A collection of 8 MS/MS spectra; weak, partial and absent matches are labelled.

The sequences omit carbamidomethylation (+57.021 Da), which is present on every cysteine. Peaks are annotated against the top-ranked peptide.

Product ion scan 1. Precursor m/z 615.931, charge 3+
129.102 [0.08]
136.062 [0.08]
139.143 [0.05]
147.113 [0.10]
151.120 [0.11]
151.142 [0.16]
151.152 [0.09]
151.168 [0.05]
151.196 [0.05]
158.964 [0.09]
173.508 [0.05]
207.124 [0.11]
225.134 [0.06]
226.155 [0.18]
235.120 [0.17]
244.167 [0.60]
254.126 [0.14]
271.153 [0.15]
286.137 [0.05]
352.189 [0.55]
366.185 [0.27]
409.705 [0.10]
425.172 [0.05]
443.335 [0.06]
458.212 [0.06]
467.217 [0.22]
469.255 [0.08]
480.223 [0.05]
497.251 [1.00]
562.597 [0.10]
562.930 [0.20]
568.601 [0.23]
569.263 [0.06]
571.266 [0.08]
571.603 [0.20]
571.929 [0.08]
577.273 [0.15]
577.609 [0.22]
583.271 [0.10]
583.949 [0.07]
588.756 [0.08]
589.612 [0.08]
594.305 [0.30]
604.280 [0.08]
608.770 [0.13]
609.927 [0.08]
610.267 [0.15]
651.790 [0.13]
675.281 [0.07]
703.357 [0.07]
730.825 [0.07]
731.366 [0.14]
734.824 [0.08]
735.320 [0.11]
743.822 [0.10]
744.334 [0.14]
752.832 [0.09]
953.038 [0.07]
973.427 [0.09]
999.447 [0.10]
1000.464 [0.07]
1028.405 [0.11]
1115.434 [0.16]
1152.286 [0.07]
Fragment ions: [(129.102, "y1-18"), (147.113, "y1"), (207.124, "internal PH-28"), (226.155, "y2-18"), (235.120, "internal PH"), (244.167, "y2"), (254.126, "b2-17"), (271.153, "b2"), (366.185, "b6^2"), (409.705, "b7^2"), (458.212, "b8-18^2"), (467.217, "b8^2"), (469.255, "a4"), (480.223, "b4-17"), (497.251, "b4"), (577.273, "b5-17"), (583.271, "p-98^3"), (588.756, "b10^2"), (594.305, "b5"), (609.927, "p-18^3"), (610.267, "p-17^3"), (651.790, "b12-98^2"), (675.281, "y12^2"), (731.366, "b6"), (752.832, "b14-98^2"), (1028.405, "y9"), (1115.434, "y10")]
Proposed peptides: {"NRPEPHSDENGS(+79.97)TTPK": 0.50, "NRPEPHSDENGSTT(+79.97)PK": 0.45, "NRPEPHSDENGST(+79.97)TPK": 0.05}
The peaks do not settle the modification site.

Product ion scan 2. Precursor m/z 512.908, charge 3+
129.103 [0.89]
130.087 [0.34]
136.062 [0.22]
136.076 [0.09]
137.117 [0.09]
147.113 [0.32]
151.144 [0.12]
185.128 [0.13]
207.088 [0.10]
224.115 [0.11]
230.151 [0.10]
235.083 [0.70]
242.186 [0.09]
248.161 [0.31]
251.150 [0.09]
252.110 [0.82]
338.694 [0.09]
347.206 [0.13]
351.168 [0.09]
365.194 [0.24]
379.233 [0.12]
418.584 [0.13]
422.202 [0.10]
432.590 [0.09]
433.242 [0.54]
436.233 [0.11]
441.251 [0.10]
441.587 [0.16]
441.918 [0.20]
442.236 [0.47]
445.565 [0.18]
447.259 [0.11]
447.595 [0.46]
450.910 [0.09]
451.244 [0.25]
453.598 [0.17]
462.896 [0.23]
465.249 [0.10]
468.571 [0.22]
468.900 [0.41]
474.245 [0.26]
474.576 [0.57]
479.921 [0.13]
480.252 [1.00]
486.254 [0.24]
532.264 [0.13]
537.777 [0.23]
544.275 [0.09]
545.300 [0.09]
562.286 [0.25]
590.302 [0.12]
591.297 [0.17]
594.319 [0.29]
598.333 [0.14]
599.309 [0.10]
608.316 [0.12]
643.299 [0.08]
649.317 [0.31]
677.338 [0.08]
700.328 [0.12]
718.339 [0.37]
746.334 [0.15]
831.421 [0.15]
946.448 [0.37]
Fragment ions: [(129.103, "y1-18"), (130.087, "y1-17"), (147.113, "y1"), (224.115, "a2"), (230.151, "y2-18"), (235.083, "b2-17"), (242.186, "internal LK"), (248.161, "y2"), (251.150, "internal HL"), (252.110, "b2"), (365.194, "b3"), (433.242, "y4"), (480.252, "p-98^3"), (532.264, "b10-98^2"), (537.777, "y10-98^2"), (544.275, "y5-18"), (562.286, "y5"), (590.302, "b5-18"), (594.319, "y11-98^2"), (608.316, "b5"), (649.317, "y6"), (718.339, "y7-98"), (831.421, "y8-98"), (946.448, "y9-98")]
Proposed peptides: {"NHLKDLS(+79.97)SEGQTK": 0.90, "NHLKDLSS(+79.97)EGQTK": 0.05}
The peaks do not settle the modification site.
PTMs: phosphorylation on S7 | Share of listed intensity explained: 54%

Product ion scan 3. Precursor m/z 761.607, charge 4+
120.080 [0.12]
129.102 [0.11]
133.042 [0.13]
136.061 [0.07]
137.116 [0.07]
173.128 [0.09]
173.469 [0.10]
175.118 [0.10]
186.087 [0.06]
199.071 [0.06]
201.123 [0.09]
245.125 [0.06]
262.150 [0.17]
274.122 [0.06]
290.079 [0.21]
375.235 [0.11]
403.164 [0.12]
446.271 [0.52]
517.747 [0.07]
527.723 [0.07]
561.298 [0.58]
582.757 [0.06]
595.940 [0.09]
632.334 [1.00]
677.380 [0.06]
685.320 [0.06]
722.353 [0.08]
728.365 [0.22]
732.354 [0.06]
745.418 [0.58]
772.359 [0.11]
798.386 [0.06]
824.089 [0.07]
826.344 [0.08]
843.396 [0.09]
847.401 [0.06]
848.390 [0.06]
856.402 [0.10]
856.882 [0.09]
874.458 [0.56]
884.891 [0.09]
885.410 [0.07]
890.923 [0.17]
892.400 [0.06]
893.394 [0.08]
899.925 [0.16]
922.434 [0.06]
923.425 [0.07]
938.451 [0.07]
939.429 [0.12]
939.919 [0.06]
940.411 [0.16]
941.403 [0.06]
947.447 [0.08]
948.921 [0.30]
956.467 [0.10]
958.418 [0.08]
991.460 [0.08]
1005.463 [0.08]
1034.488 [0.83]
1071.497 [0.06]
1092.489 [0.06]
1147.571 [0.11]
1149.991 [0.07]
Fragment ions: [(133.042, "immonium C(cam)"), (173.128, "a2"), (175.118, "y1"), (186.087, "internal GQ"), (201.123, "b2"), (245.125, "y2-17"), (262.150, "y2"), (274.122, "internal IC"), (290.079, "internal CE"), (375.235, "y3"), (403.164, "internal ICE"), (446.271, "y4"), (517.747, "y9^2"), (527.723, "b9^2"), (561.298, "y5"), (632.334, "y6"), (722.353, "y14-17^2"), (728.365, "b7-98"), (745.418, "y7"), (826.344, "b7"), (843.396, "y16-18^2"), (874.458, "y8"), (884.891, "b17^2"), (899.925, "b18-98^2"), (939.429, "b8"), (939.919, "b18-18^2"), (940.411, "b18-17^2"), (948.921, "b18^2"), (956.467, "b9-98"), (1005.463, "b19^2"), (1034.488, "y9"), (1147.571, "y10"), (1149.991, "b21^2")]
Proposed peptides: {"LSS(+79.97)SKENLDASKENGAGQICELADALSR": 0.45, "LSSS(+79.97)KENLDASKENGAGQICELADALSR": 0.45, "LS(+79.97)SSKENLDASKENGAGQICELADALSR": 0.10}
The peaks do not settle the modification site.

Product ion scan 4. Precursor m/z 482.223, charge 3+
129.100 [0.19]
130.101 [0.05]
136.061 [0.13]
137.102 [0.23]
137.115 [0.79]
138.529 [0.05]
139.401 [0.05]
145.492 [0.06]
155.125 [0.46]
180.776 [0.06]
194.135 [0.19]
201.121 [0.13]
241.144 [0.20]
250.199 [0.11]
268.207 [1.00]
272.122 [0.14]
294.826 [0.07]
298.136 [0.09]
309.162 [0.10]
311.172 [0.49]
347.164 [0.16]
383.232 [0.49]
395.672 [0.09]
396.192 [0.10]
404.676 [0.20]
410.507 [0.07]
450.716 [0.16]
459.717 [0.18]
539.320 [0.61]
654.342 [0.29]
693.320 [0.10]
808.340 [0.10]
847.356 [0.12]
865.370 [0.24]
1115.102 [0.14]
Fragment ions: [(137.115, "y1-18"), (155.125, "y1"), (194.135, "b2"), (201.121, "internal SL"), (250.199, "y2-18"), (268.207, "y2"), (272.122, "internal DGV"), (309.162, "b3"), (347.164, "b7-98^2"), (383.232, "y3"), (396.192, "b4"), (404.676, "b8-98^2"), (539.320, "y5"), (654.342, "y6"), (693.320, "b7-98"), (808.340, "b8-98"), (865.370, "b9-98")]
Proposed peptides: {"GK(+8.01)DSLS(+79.97)DDGVDLK(+8.01)": 0.85, "GK(+8.01)DS(+79.97)LSDDGVDLK(+8.01)": 0.10}
The peaks do not settle the modification site.
PTMs: a heavy SILAC label on K2, phosphorylation on S6 and a heavy SILAC label on K13 | Share of listed intensity explained: 68%

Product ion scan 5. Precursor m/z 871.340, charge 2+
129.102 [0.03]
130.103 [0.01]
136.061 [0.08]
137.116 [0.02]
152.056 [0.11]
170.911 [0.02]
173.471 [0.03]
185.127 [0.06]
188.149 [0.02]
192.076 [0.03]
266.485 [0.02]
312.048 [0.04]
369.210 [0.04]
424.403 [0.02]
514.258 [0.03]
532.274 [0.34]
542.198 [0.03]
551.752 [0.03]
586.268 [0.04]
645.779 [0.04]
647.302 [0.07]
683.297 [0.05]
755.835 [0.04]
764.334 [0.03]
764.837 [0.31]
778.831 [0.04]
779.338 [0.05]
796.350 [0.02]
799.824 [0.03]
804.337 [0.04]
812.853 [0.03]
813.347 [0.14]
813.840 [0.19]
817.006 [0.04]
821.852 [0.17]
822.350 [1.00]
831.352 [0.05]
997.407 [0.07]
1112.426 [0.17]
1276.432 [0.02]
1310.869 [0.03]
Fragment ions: [(185.127, "y1"), (369.210, "y3"), (514.258, "y4-18"), (532.274, "y4"), (542.198, "b5-98"), (551.752, "y9^2"), (586.268, "y10-98^2"), (647.302, "y5"), (683.297, "y12-98^2"), (764.837, "y13-98^2"), (822.350, "p-98^2"), (997.407, "b9-98"), (1112.426, "b10-98")]
Proposed peptides: {"DYGHS(+79.97)SSR(+10.01)DDYPSR(+10.01)": 0.85, "DYGHSS(+79.97)SR(+10.01)DDYPSR(+10.01)": 0.05, "DYGHSSS(+79.97)R(+10.01)DDYPSR(+10.01)": 0.05}
The peaks do not settle the modification site.
PTMs: phosphorylation on S5, a heavy SILAC label on R8 and a heavy SILAC label on R14 | Share of listed intensity explained: 62%

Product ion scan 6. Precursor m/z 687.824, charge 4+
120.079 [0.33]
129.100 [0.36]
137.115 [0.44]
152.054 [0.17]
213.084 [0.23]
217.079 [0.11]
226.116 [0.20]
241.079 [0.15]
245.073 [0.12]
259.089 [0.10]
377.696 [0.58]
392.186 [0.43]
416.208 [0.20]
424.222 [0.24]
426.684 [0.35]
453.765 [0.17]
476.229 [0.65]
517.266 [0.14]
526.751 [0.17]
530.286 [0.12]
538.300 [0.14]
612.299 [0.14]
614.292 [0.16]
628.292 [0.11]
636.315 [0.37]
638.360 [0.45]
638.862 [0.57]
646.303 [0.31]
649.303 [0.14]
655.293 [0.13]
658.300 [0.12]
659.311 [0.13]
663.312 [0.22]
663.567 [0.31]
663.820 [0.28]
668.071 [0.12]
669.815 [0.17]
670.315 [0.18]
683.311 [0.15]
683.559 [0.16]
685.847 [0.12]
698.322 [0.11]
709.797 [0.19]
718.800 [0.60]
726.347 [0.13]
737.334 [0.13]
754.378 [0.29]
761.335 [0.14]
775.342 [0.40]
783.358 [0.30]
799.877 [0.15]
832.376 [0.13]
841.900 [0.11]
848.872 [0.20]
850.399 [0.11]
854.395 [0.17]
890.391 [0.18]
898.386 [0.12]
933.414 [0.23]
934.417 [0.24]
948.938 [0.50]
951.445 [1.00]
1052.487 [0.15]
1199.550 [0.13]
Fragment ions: none made
Proposed peptides: no confident match

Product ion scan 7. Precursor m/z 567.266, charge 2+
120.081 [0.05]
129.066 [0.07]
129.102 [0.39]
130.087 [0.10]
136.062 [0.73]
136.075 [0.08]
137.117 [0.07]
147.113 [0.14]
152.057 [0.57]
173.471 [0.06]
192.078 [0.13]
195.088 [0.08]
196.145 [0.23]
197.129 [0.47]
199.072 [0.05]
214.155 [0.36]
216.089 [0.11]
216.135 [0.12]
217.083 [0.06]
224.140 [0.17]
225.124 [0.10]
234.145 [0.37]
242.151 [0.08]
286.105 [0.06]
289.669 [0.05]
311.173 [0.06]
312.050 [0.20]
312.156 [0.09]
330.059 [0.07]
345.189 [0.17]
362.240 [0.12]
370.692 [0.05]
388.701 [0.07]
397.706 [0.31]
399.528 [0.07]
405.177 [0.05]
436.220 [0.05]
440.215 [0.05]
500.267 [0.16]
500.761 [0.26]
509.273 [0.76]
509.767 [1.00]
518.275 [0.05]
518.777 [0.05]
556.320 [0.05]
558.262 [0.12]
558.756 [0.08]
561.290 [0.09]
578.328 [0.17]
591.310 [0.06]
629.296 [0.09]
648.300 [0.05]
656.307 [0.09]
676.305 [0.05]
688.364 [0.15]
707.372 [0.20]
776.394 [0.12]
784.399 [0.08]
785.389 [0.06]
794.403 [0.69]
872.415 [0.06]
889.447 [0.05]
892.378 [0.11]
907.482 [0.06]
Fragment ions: [(120.081, "immonium F"), (129.102, "y1-18"), (130.087, "y1-17"), (147.113, "y1"), (214.155, "a2"), (216.135, "y2-18"), (224.140, "b2-18"), (225.124, "b2-17"), (234.145, "y2"), (242.151, "b2"), (289.669, "y5-98^2"), (311.173, "b3-18"), (312.156, "b3-17"), (362.240, "y3"), (397.706, "y7-98^2"), (440.215, "b4-18"), (518.275, "p-98^2"), (518.777, "p-98^2 iso1"), (558.262, "p-18^2"), (558.756, "p-17^2"), (578.328, "y5-98"), (676.305, "y5"), (707.372, "y6-98"), (794.403, "y7-98"), (889.447, "b8-98"), (892.378, "y7"), (907.482, "y8-98")]
Proposed peptides: {"QLSES(+79.97)FKSK": 0.99}
PTMs: phosphorylation on S5 | Share of listed intensity explained: 39%

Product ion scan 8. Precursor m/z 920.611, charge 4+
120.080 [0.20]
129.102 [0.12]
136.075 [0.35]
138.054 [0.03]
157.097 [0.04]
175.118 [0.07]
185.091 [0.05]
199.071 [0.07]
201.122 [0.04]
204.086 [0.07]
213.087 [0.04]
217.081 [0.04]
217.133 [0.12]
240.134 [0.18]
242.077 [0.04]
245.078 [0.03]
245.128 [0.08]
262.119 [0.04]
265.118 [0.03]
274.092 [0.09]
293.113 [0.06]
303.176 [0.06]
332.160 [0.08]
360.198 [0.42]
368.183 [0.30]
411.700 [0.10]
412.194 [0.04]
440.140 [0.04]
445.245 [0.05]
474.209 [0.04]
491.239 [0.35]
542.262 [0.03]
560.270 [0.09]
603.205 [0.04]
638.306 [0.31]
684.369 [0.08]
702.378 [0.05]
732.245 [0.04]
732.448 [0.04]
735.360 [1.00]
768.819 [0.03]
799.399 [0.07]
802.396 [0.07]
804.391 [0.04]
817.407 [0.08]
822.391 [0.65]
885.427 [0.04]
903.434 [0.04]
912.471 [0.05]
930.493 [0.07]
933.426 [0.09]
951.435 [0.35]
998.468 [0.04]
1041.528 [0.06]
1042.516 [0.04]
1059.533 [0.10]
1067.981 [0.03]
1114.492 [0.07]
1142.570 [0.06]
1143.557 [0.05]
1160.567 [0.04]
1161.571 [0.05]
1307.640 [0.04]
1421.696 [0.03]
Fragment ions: [(120.080, "immonium F"), (129.102, "internal VG-28"), (136.075, "immonium Y"), (157.097, "internal VG"), (175.118, "y1"), (185.091, "internal PS"), (199.071, "internal ES-18"), (217.081, "internal ES"), (217.133, "internal PF-28"), (240.134, "b2-18"), (245.128, "internal PF"), (262.119, "internal FN"), (265.118, "internal EY-28"), (293.113, "internal EY"), (303.176, "y3"), (332.160, "internal PSF"), (360.198, "y4"), (368.183, "y7^2"), (411.700, "y8^2"), (445.245, "internal PSFI"), (474.209, "y5-17"), (491.239, "y5"), (560.270, "internal PSFID"), (638.306, "y6"), (684.369, "b6-18"), (702.378, "b6"), (735.360, "y7"), (799.399, "b7-18"), (817.407, "b7"), (822.391, "y8"), (912.471, "b8-18"), (930.493, "b8"), (933.426, "y9-18"), (951.435, "y9"), (1041.528, "b9-18"), (1042.516, "b9-17"), (1059.533, "b9"), (1114.492, "y10"), (1142.570, "b10-18"), (1143.557, "b10-17"), (1307.640, "b11"), (1421.696, "b12")]
Proposed peptides: {"EKPSFIDLETFNAGS(+79.97)DVGS(+79.97)DS(+79.97)EYESPFMGGAR": 0.98}
PTMs: phosphorylation on S15, phosphorylation on S19 and phosphorylation on S21 | Share of listed intensity explained: 87%

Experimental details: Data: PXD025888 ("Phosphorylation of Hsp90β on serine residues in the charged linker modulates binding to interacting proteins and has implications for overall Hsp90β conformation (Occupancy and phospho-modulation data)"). Sample origin: Homo sapiens. The mass spectrometer used for acquisition was Orbitrap Fusion.